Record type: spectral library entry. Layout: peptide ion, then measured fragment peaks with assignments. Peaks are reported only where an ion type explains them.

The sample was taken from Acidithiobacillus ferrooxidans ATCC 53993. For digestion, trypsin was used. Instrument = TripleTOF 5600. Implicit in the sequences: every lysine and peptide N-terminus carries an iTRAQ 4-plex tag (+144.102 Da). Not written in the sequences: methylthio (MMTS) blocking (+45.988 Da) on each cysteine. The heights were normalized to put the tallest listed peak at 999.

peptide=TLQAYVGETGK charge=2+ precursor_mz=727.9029
242.151 (42) (internal LQ)
246.158 (325) (b1)
291.215 (238) (y1)
331.247 (74) (a2)
348.237 (325) (y2)
359.240 (243) (b2)
363.166 (42) (internal QAY)
431.275 (37) (y3-H2O)
449.283 (440) (y3)
459.306 (169) (a3)
487.300 (524) (b3)
530.340 (42) (a4)
558.334 (555) (b4)
578.323 (144) (y4)
617.341 (79) (y5-H2O)
635.345 (806) (y5)
716.404 (39) (y6-H2O)
721.409 (285) (b5)
734.410 (465) (y6)
820.469 (133) (b6)
877.484 (64) (b7)
879.470 (64) (y7-H2O)
897.484 (555) (y7)
968.500 (456) (y8)
1006.524 (48) (b8)
1078.564 (39) (y9-H2O)
1079.540 (229) (y9-NH3)
1096.569 (189) (y9)
1209.655 (238) (y10)
1454.802 (999) (parent)
Conf.: high, 99%

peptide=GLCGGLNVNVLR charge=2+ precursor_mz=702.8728
145.110 (368) (intact tag)
175.119 (504) (y1)
202.131 (238) (b1)
287.218 (281) (a2)
315.215 (416) (b2)
578.246 (361) (b5)
691.335 (262) (b6)
805.377 (528) (b7)
884.510 (237) (y8)
904.444 (275) (b8)
1018.490 (268) (b9)
1090.532 (999) (y10)
1203.610 (421) (y11)
Conf.: high, 99%

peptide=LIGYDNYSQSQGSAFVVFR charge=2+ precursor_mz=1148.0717
175.121 (90) (y1)
230.198 (214) (a1)
258.196 (570) (b1)
305.156 (128) (y2-NH3)
322.193 (81) (y2)
428.296 (340) (b3)
520.318 (73) (y4)
591.365 (214) (b4)
667.398 (182) (y5)
706.385 (531) (b5)
820.432 (446) (b6)
825.469 (85) (y7)
882.473 (296) (y8)
955.498 (107) (a7)
983.480 (280) (b7)
993.501 (82) (y9-NH3)
1010.557 (293) (y9)
1052.523 (165) (b8-H2O)
1070.525 (156) (b8)
1097.572 (423) (y10)
1198.585 (64) (b9)
1225.649 (276) (y11)
1268.596 (56) (b10-NH3)
1285.597 (122) (b10)
1294.677 (117) (y12-H2O)
1312.658 (801) (y12)
1413.657 (93) (b11)
1475.704 (425) (y13)
1572.753 (213) (y14-NH3)
1589.756 (999) (y14)
1687.757 (110) (y15-NH3)
1704.785 (697) (y15)
Conf.: high, 99%

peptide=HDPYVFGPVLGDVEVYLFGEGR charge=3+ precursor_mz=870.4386
110.073 (526) (imm(H))
120.082 (580) (imm(F))
136.076 (454) (imm(Y))
397.194 (999) (b2)
401.185 (298) (y4-NH3)
565.278 (562) (y5)
629.312 (411) (a4)
657.313 (816) (b4)
678.353 (641) (y6)
728.378 (593) (a5)
756.373 (881) (b5)
841.411 (870) (y7)
903.431 (500) (b6)
940.477 (411) (y8)
960.467 (746) (b7)
1051.521 (301) (y9-H2O)
1069.519 (506) (y9)
1156.574 (350) (b9)
1168.593 (394) (y10)
1340.624 (947) (y12)
1453.710 (333) (y13)
Conf.: high, 99%